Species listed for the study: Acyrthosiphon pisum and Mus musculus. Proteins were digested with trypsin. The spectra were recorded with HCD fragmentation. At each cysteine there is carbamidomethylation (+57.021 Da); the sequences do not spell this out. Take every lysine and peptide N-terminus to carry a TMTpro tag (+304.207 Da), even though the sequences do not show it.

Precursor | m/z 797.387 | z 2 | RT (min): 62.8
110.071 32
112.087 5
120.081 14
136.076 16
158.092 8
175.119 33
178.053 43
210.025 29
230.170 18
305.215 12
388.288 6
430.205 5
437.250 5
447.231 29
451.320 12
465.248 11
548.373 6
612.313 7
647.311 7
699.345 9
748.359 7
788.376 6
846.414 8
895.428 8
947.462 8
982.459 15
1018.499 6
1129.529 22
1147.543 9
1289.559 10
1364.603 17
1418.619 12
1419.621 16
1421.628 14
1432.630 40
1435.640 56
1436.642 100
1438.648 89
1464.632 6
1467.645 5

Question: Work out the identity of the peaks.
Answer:
- 112.087: immonium R-NH3
- 120.081: immonium F
- 158.092: y1-NH3
- 175.119: y1
- 305.215: cleaved tag
- 430.205: y5-NH3
- 437.250: a1
- 447.231: y5
- 465.248: b1
- 612.313: b2
- 647.311: y7
- 699.345: b3
- 748.359: y8
- 788.376: prec-H2O 2+
- 846.414: b4
- 895.428: y9
- 947.462: b5
- 982.459: y10
- 1018.499: b6
- 1129.529: y11
- 1147.543: b7

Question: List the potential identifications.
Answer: CFSFTAESGGAR - 99%

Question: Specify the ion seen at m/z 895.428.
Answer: Peak at m/z 895.428, assigned y9: the last 9 residues (FTAESGGAR), charge 1+.